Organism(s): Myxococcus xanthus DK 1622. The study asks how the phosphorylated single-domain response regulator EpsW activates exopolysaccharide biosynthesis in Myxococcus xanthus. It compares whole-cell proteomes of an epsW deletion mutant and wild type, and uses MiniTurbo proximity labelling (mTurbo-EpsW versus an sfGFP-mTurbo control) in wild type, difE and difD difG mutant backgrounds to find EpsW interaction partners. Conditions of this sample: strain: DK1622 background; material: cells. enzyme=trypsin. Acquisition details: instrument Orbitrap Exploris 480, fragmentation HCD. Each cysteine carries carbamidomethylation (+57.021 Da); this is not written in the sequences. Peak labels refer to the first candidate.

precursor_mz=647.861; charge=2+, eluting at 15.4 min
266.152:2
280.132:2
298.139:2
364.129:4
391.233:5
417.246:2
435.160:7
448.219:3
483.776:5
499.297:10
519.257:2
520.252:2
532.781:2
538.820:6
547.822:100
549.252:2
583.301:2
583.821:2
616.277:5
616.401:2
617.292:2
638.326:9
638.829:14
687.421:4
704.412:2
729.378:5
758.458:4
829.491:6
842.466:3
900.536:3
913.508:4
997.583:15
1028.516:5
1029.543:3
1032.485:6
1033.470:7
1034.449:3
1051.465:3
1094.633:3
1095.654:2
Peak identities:
y3 +PFK	391.233
y6 +APK	687.421
y7 +A	758.458
y8 +A	829.491
y9 +A	900.536
y10 +P	997.583
y10++	499.297
y11 +P	1094.633
y11++	547.822
b3 +EAP	298.139
b3-H2O	280.132
b5-H2O	448.219
b6-H2O	519.257
internal APP	266.152
Match: EAPPAAAAPKPFK (99%)
Modified residues: none
Chemical formula: C61H95N15O16
Calculated mass: 1293.7081 Da
Intensity explained: 60%
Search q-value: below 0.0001
From protein: Peptidase, M16 (Pitrilysin) family (MXAN_1624, Q1DBU7)
Protein positions: 37-49
Taxon: Myxococcus xanthus
Residues the ladder does not order: E1-A2, A8-K10, P11-K13